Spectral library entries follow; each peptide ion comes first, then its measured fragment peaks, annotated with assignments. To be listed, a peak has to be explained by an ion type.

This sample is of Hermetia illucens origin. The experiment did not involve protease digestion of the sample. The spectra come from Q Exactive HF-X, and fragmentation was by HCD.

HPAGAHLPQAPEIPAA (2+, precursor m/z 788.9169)
110.072 19 [H immonium]
141.102 19 [internal-PA-CO]
161.092 5 [y2+]
169.097 51 [internal-PA]
199.108 5 [internal-PE-CO]
226.118 8 [internal-PQ]
227.103 25 [internal-PE]
235.119 23 [b2+]
258.145 100 [y3+]
288.146 4 [b3-H2O+]
297.156 12 [internal-PQA]
340.188 18 [internal-PEI]
371.230 8 [y4+]
411.225 3 [internal-APEI]
434.219 5 [b5+]
446.232 5 [b9-H2O++]
455.239 11 [b9++]
481.754 9 [b10-H2O++]
490.757 23 [b10++]
523.252 11 [internal-PQAPE]
539.282 4 [b11++]
547.299 11 [internal-PAGAHL]
553.263 4 [b6-H2O+]
571.277 7 [b6+]
594.800 11 [b12-H2O++]
597.327 5 [y6+]
603.805 29 [b12++]
636.335 10 [internal-PQAPEI]
656.367 11 [a7+]
660.347 4 [b13++]
666.349 11 [b7-H2O+]
684.359 37 [b7+]
962.499 7 [b10-H2O+]
980.509 19 [b10+]
1188.583 5 [b12-H2O+]
1206.605 10 [b12+]
1291.686 7 [a13+]
1301.680 6 [b13-H2O+]
1319.687 14 [b13+]
Reliability: 99%

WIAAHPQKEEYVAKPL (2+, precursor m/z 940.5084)
136.076 9 [Y immonium]
159.092 12 [W immonium]
200.140 39 [internal-AK]
209.103 4 [internal-AH]
226.119 5 [internal-PQ]
226.154 4 [internal-KP]
229.155 100 [y2+]
235.144 5 [internal-YV-CO]
263.138 4 [internal-YV]
272.176 46 [a2+]
280.140 5 [internal-AAH]
300.171 18 [b2+]
357.249 19 [y3+]
371.208 15 [b3+]
442.246 7 [b4+]
551.310 19 [a5+]
579.304 36 [b5+]
595.805 6 [b10++]
677.337 12 [b11++]
726.871 9 [b12++]
727.372 10 [b12++ iso1]
762.388 12 [b13++]
775.367 8 [internal-PQKEEY]
804.415 6 [b7+]
826.439 12 [b14++]
874.954 4 [b15++]
1190.596 9 [b10+]
1301.714 13 [y11+]
1353.663 15 [b11+]
1452.730 24 [b12+]
1523.768 21 [b13+]
1651.860 14 [b14+]
Reliability: 99%

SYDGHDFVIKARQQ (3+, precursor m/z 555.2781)
120.081 14 [F immonium]
129.066 6 [y1-H2O+]
130.050 16 [y1-NH3+]
136.076 59 [Y immonium]
147.076 7 [y1+]
223.108 100 [a2+]
251.104 7 [b2+]
310.114 13 [internal-DGH]
425.142 10 [internal-DGHD]
502.272 32 [y4+]
613.334 6 [y5-NH3+]
630.370 33 [y5+]
649.851 10 [y11++]
707.365 16 [y12++]
743.451 23 [y6+]
822.309 6 [b7+]
842.515 12 [y7+]
989.594 9 [y8+]
1104.615 11 [y9+]
Reliability: 99%